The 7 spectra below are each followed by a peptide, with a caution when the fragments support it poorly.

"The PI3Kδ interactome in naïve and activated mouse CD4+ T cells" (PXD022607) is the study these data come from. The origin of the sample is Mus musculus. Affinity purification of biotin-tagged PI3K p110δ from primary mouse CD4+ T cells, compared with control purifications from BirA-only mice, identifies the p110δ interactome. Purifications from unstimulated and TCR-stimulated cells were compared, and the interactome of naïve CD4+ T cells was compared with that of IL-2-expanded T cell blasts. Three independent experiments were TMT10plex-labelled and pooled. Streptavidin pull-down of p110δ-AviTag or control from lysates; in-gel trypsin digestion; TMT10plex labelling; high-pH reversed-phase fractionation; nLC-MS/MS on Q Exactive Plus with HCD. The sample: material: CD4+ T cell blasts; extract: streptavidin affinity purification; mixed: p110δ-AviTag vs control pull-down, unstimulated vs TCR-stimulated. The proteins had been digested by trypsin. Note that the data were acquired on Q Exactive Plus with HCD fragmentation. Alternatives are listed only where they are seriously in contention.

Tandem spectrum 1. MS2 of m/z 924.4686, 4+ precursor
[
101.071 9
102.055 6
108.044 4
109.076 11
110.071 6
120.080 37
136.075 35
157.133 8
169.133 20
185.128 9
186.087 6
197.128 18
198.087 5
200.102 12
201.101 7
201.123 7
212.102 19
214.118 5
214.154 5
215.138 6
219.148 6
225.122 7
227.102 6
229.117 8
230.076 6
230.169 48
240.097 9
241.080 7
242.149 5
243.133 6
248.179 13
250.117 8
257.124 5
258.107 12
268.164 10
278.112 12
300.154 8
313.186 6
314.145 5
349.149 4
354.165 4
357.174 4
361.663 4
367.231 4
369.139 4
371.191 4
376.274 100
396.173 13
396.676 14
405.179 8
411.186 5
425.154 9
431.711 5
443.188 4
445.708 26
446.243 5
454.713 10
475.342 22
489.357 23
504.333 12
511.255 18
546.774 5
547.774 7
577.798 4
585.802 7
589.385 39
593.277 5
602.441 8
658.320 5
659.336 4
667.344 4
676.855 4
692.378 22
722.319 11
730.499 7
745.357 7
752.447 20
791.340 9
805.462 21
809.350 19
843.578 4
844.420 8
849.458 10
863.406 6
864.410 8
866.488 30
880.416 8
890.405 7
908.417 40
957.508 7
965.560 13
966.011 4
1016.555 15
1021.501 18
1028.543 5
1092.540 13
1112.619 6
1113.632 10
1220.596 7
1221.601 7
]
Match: (+229.16)-SEM(+15.99)ESVLAQLDNYGQQELADLFVNYNVK(+229.16) isolated at M+3
Match confidence: probable
Not ruled out: none
Mods: a TMT 6/10/11-plex tag on the N-terminus, oxidation on M3 and a TMT 6/10/11-plex tag on K28 | Formula: C157[13C]8H257N37[15N]2O54S | Monoisotopic mass: 3690.8493 Da | Bond coverage: 15 of 27
Fragment ions: {"Imm-Q": 101.07, "Imm-E": 102.06, "Imm-F": 120.08, "Imm-Y": 136.08, "cleaved tag": 230.17, "internal LAD": 300.15, "internal LAQ": 313.19, "internal GQQ": 314.15, "internal YGQ": 349.15, "internal QLD": 357.17, "internal QEL": 371.19, "y1": 376.27, "internal GQQE": 443.19, "b2": 446.24, "y2": 475.34, "y3": 589.39, "b3": 593.28, "b4-CH4SO": 658.32, "b4": 722.32, "b5-CH4SO": 745.36, "y4": 752.45, "b5-H2O": 791.34, "b5": 809.35, "b6-CH4SO": 844.42, "y5-NH3": 849.46, "y5": 866.49, "b6-H2O": 890.41, "b6": 908.42, "b7-CH4SO": 957.51, "y6": 965.56, "b7": 1021.50, "b8-CH4SO": 1028.54, "b8": 1092.54, "y7": 1112.62, "y7 isotope": 1113.63, "b9": 1220.60, "b9 isotope": 1221.60}

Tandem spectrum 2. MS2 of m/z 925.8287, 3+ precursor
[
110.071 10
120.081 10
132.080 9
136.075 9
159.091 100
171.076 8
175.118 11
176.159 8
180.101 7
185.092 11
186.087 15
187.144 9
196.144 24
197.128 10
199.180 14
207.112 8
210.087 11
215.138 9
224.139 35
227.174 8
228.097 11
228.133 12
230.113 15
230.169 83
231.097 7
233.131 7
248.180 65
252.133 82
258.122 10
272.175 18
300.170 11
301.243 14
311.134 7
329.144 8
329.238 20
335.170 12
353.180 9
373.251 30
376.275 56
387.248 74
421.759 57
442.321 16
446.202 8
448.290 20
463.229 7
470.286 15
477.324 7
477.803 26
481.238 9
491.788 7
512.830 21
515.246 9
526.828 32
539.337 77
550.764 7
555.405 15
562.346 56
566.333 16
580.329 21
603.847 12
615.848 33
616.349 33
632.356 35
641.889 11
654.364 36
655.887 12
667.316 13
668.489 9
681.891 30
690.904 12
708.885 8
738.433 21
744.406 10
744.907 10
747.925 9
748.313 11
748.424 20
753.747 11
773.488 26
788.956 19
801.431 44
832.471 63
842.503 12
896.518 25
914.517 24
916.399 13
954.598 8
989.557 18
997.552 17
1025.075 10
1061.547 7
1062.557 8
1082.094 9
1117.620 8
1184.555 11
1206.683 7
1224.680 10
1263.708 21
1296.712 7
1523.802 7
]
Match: (+229.16)-K(+229.16)ADC(+57.02)P(+15.99)IAWANLM(+15.99)LFDYK(+229.16)
Match confidence: likely
Not ruled out: none
Fragment ions: {"Imm-F": 120.08, "Imm-Y": 136.08, "Imm-W": 159.09, "cleaved tag": 230.17, "y1": 376.28, "b3^2+": 387.25, "y2": 539.34, "b6^2+": 580.33, "b7^2+": 615.85, "b7^2+ isotope": 616.35, "y3": 654.36, "b8^2+": 708.89, "b9^2+": 744.41, "b9^2+ isotope": 744.91, "b3": 773.49, "y4": 801.43, "y5": 914.52, "y6-CH4SO": 997.55, "y6": 1061.55, "y6 isotope": 1062.56, "y8-CH4SO": 1224.68}

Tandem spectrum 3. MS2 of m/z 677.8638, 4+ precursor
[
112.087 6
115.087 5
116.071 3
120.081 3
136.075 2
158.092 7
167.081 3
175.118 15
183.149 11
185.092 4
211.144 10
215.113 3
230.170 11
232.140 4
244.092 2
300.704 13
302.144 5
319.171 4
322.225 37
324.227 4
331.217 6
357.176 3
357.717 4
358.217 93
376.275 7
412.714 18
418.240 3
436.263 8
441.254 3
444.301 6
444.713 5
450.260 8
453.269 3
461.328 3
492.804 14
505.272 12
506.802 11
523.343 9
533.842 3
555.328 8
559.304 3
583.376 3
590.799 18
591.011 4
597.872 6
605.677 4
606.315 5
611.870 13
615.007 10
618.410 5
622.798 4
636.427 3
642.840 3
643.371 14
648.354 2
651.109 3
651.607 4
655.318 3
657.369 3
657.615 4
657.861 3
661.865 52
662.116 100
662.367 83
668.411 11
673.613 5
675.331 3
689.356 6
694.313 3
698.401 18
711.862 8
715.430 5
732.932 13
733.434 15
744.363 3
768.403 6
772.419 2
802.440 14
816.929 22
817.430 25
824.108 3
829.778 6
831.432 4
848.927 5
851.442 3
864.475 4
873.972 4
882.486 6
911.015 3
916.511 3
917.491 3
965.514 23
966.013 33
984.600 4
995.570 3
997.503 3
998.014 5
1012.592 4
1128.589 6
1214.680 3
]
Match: no reliable match

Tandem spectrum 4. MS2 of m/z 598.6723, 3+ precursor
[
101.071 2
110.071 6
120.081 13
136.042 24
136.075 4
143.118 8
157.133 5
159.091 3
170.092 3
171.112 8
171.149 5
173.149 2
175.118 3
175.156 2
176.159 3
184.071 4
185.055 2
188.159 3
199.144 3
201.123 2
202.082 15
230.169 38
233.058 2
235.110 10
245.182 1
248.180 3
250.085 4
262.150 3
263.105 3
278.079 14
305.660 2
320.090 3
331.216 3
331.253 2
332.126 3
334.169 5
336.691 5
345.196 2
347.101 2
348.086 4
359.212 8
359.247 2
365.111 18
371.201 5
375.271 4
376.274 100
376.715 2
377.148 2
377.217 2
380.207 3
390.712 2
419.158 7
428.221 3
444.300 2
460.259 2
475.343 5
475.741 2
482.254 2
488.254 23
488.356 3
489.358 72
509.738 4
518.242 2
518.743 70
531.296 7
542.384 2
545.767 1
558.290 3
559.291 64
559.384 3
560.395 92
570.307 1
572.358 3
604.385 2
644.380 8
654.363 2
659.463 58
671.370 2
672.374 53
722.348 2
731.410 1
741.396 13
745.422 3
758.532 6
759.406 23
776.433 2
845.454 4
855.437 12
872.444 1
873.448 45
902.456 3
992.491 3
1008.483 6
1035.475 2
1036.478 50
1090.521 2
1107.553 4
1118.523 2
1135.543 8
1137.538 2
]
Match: (+229.16)-EEAISNM(+31.99)VVALK(+229.16)
Match confidence: probable
Not ruled out: none
Mods: a TMT 6/10/11-plex tag on the N-terminus, dioxidation on M7 and a TMT 6/10/11-plex tag on K12 | Formula: C72[13C]8H138N16[15N]2O25S | Monoisotopic mass: 1793.0010 Da | Bond coverage: 11 of 11
Fragment ions: {"internal VA-CO": 143.12, "internal VA": 171.11, "internal VV-CO": 171.15, "internal SN-H2O": 184.07, "internal VV": 199.14, "internal IS": 201.12, "internal SN": 202.08, "cleaved tag": 230.17, "internal M(+31.99)V-CO": 235.11, "y2^2+": 245.18, "internal NM(+31.99)-CO": 250.09, "internal M(+31.99)V": 263.11, "internal NM(+31.99)": 278.08, "a1": 331.22, "internal SNM(+31.99)-H2O": 347.10, "b1": 359.21, "y1-NH3": 359.25, "internal SNM(+31.99)": 365.11, "y1": 376.27, "internal NM(+31.99)V": 377.15, "a2": 460.26, "b2": 488.25, "y2": 489.36, "a3": 531.30, "y3-H2O": 542.38, "b3": 559.29, "y3": 560.40, "a4": 644.38, "b4-H2O": 654.36, "y4": 659.46, "b4": 672.37, "a5": 731.41, "b5-H2O": 741.40, "y5": 758.53, "b5": 759.41, "a6": 845.45, "b6-H2O": 855.44, "b6": 873.45, "a7": 1008.48, "b7": 1036.48, "a8": 1107.55, "b8-NH3": 1118.52, "b8": 1135.54}

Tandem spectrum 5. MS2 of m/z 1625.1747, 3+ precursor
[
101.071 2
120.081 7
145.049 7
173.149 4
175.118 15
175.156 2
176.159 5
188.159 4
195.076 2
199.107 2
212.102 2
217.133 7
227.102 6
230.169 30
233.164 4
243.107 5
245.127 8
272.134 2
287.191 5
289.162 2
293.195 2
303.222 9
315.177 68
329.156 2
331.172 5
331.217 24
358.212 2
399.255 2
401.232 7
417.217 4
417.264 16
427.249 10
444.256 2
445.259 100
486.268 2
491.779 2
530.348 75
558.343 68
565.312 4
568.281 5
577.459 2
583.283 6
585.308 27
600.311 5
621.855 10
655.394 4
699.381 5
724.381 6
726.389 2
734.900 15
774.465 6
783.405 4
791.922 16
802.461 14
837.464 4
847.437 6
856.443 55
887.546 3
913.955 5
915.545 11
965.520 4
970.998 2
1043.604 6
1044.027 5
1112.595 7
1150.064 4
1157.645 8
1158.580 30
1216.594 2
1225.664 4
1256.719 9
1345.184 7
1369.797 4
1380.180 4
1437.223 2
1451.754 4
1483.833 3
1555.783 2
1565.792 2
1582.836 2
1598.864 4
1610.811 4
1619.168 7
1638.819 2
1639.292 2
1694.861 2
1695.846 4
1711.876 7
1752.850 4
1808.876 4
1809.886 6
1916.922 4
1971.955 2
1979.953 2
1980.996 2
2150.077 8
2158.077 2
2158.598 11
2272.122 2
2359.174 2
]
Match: (+229.16)-TNIPFLQNVLNN(+0.98)QQFLAGTVDTQFIDENPELFQLRPAQNR
Match confidence: likely
Not ruled out: (+229.16)-TNIPFLQNVLNNQQFLAGTVDTQFIDENPELFQLRPAQNR isolated at M+1 [unlikely]; (+229.16)-TNIPFLQNVLNNQQ(+0.98)FLAGTVDTQFIDENPELFQLRPAQNR [unlikely]; (+229.16)-TNIPFLQNVLNNQ(+0.98)QFLAGTVDTQFIDENPELFQLRPAQNR [unlikely]
Fragment ions for the leading candidate: {"Imm-Q": 101.07, "Imm-F": 120.08, "y1": 175.12, "internal PE-CO": 199.11, "internal NP": 212.10, "internal PF-CO": 217.13, "internal PE": 227.10, "cleaved tag": 230.17, "internal QN": 243.11, "internal PF": 245.13, "y2-NH3": 272.13, "y2": 289.16, "a1": 303.22, "b1": 331.22, "internal IPF": 358.21, "y3": 417.22, "a2": 417.26, "b2-H2O": 427.25, "b2": 445.26, "internal PFLQ": 486.27, "y8^2+": 491.78, "a3": 530.35, "b3": 558.34, "y9^2+": 565.31, "y5-NH3": 568.28, "y5": 585.31, "internal PFLQN": 600.31, "y10^2+": 621.86, "b4": 655.39, "internal PFLQNV": 699.38, "y6-NH3": 724.38, "y12-NH3^2+": 726.39, "y12^2+": 734.90, "a5": 774.47, "y13-NH3^2+": 783.41, "y13^2+": 791.92, "b5": 802.46, "y7-NH3": 837.46, "y14-H2O^2+": 847.44, "y14^2+": 856.44, "a6": 887.55, "y15^2+": 913.96, "b6": 915.55, "y8-NH3": 965.52, "b7": 1043.60, "y17^2+": 1044.03, "y9-NH3": 1112.60, "y19-NH3^2+": 1150.06, "b8": 1157.65, "y19^2+": 1158.58, "y10-NH3": 1225.66, "b9": 1256.72, "b10": 1369.80, "y24^2+": 1380.18, "y12-NH3": 1451.75, "b11": 1483.83, "y13": 1582.84, "b12": 1598.86, "precursor-H2O^3+": 1619.17, "y14-NH3": 1694.86, "y29^2+": 1695.85, "y14": 1711.88, "y30^2+": 1752.85, "y15-H2O": 1808.88, "y15-NH3": 1809.89, "y37-NH3^2+": 2150.08, "y37^2+": 2158.60, "y39^2+": 2272.12}

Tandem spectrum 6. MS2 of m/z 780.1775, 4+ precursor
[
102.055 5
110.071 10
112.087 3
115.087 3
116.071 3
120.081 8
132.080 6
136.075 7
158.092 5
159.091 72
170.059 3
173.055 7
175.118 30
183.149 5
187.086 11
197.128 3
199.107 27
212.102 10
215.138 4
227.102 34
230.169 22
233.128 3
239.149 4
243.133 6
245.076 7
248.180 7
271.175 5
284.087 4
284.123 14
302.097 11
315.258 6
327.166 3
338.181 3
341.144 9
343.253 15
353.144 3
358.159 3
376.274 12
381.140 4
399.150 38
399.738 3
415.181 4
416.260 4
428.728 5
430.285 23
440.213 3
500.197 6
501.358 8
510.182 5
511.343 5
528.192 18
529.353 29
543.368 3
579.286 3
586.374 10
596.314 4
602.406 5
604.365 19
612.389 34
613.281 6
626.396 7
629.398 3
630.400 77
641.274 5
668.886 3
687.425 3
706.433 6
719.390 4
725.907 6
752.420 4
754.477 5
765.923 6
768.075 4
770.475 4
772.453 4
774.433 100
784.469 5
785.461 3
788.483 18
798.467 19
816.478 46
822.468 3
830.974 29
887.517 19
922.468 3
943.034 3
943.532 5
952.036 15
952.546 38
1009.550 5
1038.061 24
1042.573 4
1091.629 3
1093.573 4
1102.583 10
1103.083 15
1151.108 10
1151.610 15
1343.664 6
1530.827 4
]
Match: (+229.16)-LSVTWPEGDELLPNEVRPAGTPIGALR isolated at M+1
Match confidence: confident
Not ruled out: none
Mods: a TMT 6/10/11-plex tag on the N-terminus | Formula: C137[13C]4H227N36[15N]O42 | Monoisotopic mass: 3115.6869 Da | Bond coverage: 20 of 26
Fragment ions: {"Imm-E": 102.06, "Imm-R-NH3": 112.09, "y1-NH3": 158.09, "Imm-W": 159.09, "internal GD": 173.06, "y1": 175.12, "internal TP": 199.11, "internal PN": 212.10, "internal EL-CO": 215.14, "internal PE": 227.10, "cleaved tag": 230.17, "internal EL": 243.13, "internal DE": 245.08, "y2-NH3": 271.18, "internal EGD-H2O": 284.09, "internal PEG": 284.12, "internal EGD": 302.10, "a1": 315.26, "internal PAGT": 327.17, "internal PNE": 341.14, "b1": 343.25, "internal DEL": 358.16, "internal PEGD": 399.15, "internal GDEL": 415.18, "y4": 416.26, "b2": 430.29, "internal PNEV": 440.21, "a3": 501.36, "b3-H2O": 511.34, "internal PEGDE": 528.19, "b3": 529.35, "internal PNEVR": 596.31, "a4": 602.41, "y12^2+": 604.37, "b4-H2O": 612.39, "y6": 626.40, "b4": 630.40, "internal PEGDEL": 641.27, "y13^2+": 668.89, "y14^2+": 725.91, "y15-NH3^2+": 765.92, "y15^2+": 774.43, "y8": 784.47, "a5": 788.48, "b5-H2O": 798.47, "b5": 816.48, "y16-NH3^2+": 822.47, "y16^2+": 830.97, "y17^2+": 887.52, "y18-H2O^2+": 943.03, "y18-NH3^2+": 943.53, "y18^2+": 952.04, "y10": 952.55, "y19^2+": 1009.55, "y20^2+": 1038.06, "b7": 1042.57, "y11-NH3": 1091.63, "y21-H2O^2+": 1093.57, "y21^2+": 1102.58, "y21^2+ isotope": 1103.08, "y22^2+": 1151.11, "y22^2+ isotope": 1151.61, "b10": 1343.66, "y15-NH3": 1530.83}

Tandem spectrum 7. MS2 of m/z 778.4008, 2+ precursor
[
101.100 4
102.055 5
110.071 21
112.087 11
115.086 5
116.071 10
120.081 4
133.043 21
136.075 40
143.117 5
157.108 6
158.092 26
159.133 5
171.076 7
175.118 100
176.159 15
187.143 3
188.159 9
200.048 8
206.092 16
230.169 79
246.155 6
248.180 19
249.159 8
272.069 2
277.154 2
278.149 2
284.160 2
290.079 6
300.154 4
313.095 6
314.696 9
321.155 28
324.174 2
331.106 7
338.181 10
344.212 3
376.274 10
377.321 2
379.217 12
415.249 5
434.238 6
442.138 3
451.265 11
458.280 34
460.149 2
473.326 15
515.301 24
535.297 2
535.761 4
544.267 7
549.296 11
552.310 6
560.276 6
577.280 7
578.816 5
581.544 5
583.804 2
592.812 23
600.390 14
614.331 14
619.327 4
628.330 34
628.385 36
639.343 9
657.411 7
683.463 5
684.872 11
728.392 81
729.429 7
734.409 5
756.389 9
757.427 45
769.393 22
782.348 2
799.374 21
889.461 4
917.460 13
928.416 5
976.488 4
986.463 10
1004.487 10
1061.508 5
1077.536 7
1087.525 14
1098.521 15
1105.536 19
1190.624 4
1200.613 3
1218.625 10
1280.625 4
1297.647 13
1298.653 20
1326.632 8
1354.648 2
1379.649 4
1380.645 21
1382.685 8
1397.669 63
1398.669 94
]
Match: (+229.16)-K(+100.02)GLEC(+57.02)STLYR
Match confidence: probable
Not ruled out: none
Mods: a TMT 6/10/11-plex tag on the N-terminus, succinylation on K1 and carbamidomethylation on C5 | Formula: C64[13C]4H111N16[15N]O22S | Monoisotopic mass: 1554.7915 Da | Bond coverage: 9 of 9
Fragment ions: {"Imm-E": 102.06, "Imm-R-NH3": 112.09, "Imm-C(cam)": 133.04, "Imm-Y": 136.08, "y1-H2O": 157.11, "y1-NH3": 158.09, "y1": 175.12, "cleaved tag": 230.17, "internal GLE": 300.15, "y2-NH3": 321.16, "y2": 338.18, "y3-NH3": 434.24, "y3": 451.27, "b1": 458.28, "b2": 515.30, "b7-H2O^2+": 544.27, "y4": 552.31, "a3": 600.39, "b3": 628.39, "y5": 639.34, "a4": 729.43, "b4": 757.43, "precursor-H2O^2+": 769.39, "y6-NH3": 782.35, "y6": 799.37, "a5": 889.46, "b5": 917.46, "y7": 928.42, "a6": 976.49, "b6": 1004.49, "a7": 1077.54, "b7-H2O": 1087.53, "y9": 1098.52, "b7": 1105.54, "a8": 1190.62, "b8-H2O": 1200.61, "b8": 1218.63}